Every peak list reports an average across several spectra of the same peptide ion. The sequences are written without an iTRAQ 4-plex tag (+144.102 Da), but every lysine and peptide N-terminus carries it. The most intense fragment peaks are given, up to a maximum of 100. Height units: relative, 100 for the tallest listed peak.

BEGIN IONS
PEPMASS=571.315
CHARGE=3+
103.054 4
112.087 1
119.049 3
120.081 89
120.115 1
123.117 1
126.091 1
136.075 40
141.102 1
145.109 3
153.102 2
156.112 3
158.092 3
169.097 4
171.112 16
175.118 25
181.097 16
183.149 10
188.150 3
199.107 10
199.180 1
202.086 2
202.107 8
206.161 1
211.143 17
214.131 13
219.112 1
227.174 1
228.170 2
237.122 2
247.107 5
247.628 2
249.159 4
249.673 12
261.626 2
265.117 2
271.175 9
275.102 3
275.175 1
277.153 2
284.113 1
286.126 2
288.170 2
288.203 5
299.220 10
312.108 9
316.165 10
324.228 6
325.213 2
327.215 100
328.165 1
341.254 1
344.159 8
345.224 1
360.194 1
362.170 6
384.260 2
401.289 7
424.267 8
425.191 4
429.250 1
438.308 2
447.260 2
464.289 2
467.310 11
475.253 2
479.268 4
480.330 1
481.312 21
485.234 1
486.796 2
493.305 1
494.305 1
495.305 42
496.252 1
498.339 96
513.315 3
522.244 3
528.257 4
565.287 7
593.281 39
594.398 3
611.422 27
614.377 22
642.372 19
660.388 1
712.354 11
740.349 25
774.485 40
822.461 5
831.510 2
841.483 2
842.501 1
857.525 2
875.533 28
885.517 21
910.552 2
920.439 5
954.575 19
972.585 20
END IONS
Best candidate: S[+79.9663]LPAFPTYLPLIR
Confidence: high, 99%
PTMs: phosphorylation on S1
Chemical formula: C77[13C]3H127N17[15N]O21P
Cleavages seen: 12 of 12
Source protein: Lysosomal-trafficking regulator (Lyst, P97412)
Species: Mus musculus
Marked peaks:
* 327.215 = b2-H3PO4
* 498.339 = y4
* 120.081 = imm(F)
* 495.305 = b4-H3PO4
* 136.075 = imm(Y)
* 774.485 = y6
* 593.281 = b4
* 875.533 = y7
* 611.422 = y5
* 175.118 = y1
* 740.349 = b5
* 481.312 = y4-NH3
* 972.585 = y8
* 642.372 = b5-H3PO4
* 954.575 = y8-H2O
* 211.143 = internal-LP
* 181.097 = internal-PT-H2O
* 171.112 = internal-PT-CO
* 249.673 = y4^2
* 712.354 = a5
* 316.165 = internal-PAF
* 199.107 = internal-PT
* 183.149 = internal-LP-CO
* 312.108 = b1
* 271.175 = y2-NH3
* 344.159 = internal-PTY-H2O
* 424.267 = b3-H3PO4
* 401.289 = y3
* 565.287 = a4
* 324.228 = internal-LPL
* 362.170 = internal-PTY
* 288.203 = y2
* 247.107 = internal-TY-H2O
* 920.439 = b7-H2O
* 249.159 = internal-YL-CO
* 169.097 = internal-PA
* 425.191 = b2
* 522.244 = b3
* 158.092 = y1-NH3
* 145.109 = intact tag
* 594.398 = y5-NH3
* 486.796 = y8^2
* 237.122 = internal-TY-CO
* 265.117 = internal-TY
* 857.525 = y7-H2O
* 384.260 = y3-NH3
* 475.253 = internal-PTYL
* 277.153 = internal-YL
* 199.180 = internal-LI-CO
* 284.113 = a1
* 480.330 = y4-H2O
* 429.250 = internal-LPAF
* 227.174 = internal-LI
* 112.087 = imm(R-NH3)
* 141.102 = internal-PA-CO
* 219.112 = internal-AF

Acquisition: This sample is of Mus musculus origin. The technique used to fragment the peptides was HCD.